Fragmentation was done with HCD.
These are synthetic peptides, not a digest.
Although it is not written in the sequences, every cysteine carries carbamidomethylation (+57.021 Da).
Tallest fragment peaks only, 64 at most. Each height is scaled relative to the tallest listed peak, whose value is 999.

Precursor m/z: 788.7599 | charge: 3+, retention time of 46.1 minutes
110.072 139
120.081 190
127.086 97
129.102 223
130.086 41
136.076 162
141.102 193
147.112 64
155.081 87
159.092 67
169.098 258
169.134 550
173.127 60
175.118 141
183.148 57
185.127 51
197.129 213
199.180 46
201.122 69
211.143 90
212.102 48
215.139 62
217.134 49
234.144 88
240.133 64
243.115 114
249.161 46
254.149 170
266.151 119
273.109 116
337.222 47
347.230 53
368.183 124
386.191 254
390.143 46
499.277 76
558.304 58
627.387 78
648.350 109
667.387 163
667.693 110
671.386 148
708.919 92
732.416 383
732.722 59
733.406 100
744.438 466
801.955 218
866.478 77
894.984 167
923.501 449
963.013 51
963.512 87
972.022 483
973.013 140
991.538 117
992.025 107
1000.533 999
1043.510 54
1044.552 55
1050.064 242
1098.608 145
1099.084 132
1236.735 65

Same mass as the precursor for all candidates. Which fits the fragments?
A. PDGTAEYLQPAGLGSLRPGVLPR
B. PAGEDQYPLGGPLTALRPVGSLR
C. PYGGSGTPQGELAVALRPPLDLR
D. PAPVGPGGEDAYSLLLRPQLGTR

Select D (PAPVGPGGEDAYSLLLRPQLGTR).

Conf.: 99%
Interpreted peaks: {"175.118": "y1+", "671.386": "y6+", "627.387": "y11++", "708.919": "y12++", "744.438": "y13++", "801.955": "y14++", "866.478": "y15++", "894.984": "y16++", "923.501": "y17++", "972.022": "y18++", "1000.533": "y19++", "1050.064": "y20++", "1098.608": "y21++", "169.098": "b2+", "266.151": "b3+", "1236.735": "y11-NH3+", "963.013": "y18-H2O++", "963.512": "y18-NH3++", "991.538": "y19-H2O++", "992.025": "y19-NH3++", "558.304": "b7-H2O+", "141.102": "a2+", "127.086": "internal GP-CO", "155.081": "internal GP", "169.134": "internal PV-CO", "173.127": "internal SL-CO", "197.129": "internal PV", "201.122": "internal SL", "212.102": "internal GPG", "254.149": "internal PVG", "136.076": "Imm-Y"}